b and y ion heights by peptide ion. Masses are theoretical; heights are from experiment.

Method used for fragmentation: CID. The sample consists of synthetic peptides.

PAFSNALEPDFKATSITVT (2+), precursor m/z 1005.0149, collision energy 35
830.404 <100> "b8"
1179.626 <63> "y11"
1042.484 <36> "b10"
927.457 <35> "b9"
945.486 <28> "b18(2+)"
701.362 <23> "b7"
895.952 <17> "b17(2+)"
1189.552 <17> "b11"
1308.668 <14> "y12"
967.546 <13> "y9"
588.278 <10> "b6"
920.970 <9> "y17(2+)"
1489.732 <8> "b14"
845.428 <7> "b16(2+)"
1421.752 <7> "y13"
820.477 <6> "y8"
1317.647 <6> "b12"
1388.684 <6> "b13"
1689.848 <6> "b16"
517.241 <4> "b5"
788.886 <4> "b15(2+)"
1492.789 <4> "y14"
745.370 <3> "b14(2+)"
746.898 <3> "y14(2+)"
803.920 <3> "y15(2+)"
1576.764 <3> "b15"
316.166 <2> "b3"
403.198 <2> "b4"
956.489 <2> "y18(2+)"
1606.832 <2> "y15"
1693.864 <2> "y16"
484.277 <1> "y9(2+)"
694.846 <1> "b13(2+)"
711.380 <1> "y13(2+)"

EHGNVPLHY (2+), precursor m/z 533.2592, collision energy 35
442.722 <100> "b8(2+)"
799.410 <55> "y7"
319.140 <51> "y2"
267.109 <19> "b2"
628.345 <15> "y5"
468.738 <13> "y8(2+)"
747.378 <11> "b7"
537.242 <10> "b5"
529.277 <8> "y4"
884.437 <8> "b8"
742.388 <7> "y6"
182.081 <5> "y1"
432.224 <5> "y3"
324.130 <3> "b3"
438.173 <3> "b4"

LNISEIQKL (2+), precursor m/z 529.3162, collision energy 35
717.414 <100> "y6"
228.134 <80> "b2"
830.498 <80> "y7"
501.340 <57> "y4"
463.769 <50> "b8(2+)"
798.436 <47> "b7"
260.197 <32> "y2"
341.218 <30> "b3"
415.753 <21> "y7(2+)"
926.531 <21> "b8"
472.774 <20> "y8(2+)"
670.377 <19> "b6"
388.255 <16> "y3"
557.293 <16> "b5"
630.382 <15> "y5"
428.250 <10> "b4"
944.541 <8> "y8"
315.695 <2> "y5(2+)"